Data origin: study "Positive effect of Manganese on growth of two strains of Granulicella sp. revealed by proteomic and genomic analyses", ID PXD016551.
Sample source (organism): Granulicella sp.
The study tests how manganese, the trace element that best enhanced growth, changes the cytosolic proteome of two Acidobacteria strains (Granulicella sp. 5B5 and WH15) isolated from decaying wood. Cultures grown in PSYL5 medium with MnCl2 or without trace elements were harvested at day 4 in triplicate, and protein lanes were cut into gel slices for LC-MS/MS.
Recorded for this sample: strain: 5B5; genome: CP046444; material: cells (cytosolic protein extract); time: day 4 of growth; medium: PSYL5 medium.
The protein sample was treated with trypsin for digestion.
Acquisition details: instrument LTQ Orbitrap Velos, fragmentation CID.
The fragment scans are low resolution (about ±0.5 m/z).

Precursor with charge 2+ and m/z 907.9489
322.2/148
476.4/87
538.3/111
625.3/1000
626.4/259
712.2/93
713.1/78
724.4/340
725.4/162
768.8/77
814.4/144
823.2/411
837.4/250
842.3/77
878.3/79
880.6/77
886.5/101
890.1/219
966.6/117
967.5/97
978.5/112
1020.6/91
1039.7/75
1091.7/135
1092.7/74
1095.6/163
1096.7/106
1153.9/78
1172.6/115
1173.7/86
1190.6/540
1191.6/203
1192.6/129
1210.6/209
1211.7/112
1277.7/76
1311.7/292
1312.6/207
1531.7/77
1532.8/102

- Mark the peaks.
  y2+ = 322.2, y4+ = 538.3, y5+ = 625.3, y6+ = 724.4, y7+ = 837.4, y8+ = 966.6, y9+ = 1095.6, y10+ = 1210.6, y11+ = 1311.7, y13+ = 1531.7, y14++ = 823.2, b9+ = 978.5, b10+ = 1091.7, b11+ = 1190.6, b12+ = 1277.7, b11-H2O+ = 1172.6, a5+ = 476.4, y5+ iso1 = 626.4, y6+ iso1 = 725.4, b10+ iso1 = 1092.7, y9+ iso1 = 1096.7, b11-H2O+ iso1 = 1173.7, b11+ iso1 = 1191.6, y10+ iso1 = 1211.7, y11+ iso1 = 1312.6

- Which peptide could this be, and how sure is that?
  GILGYTDEELVSTDFR
Confidence in the match: 0.99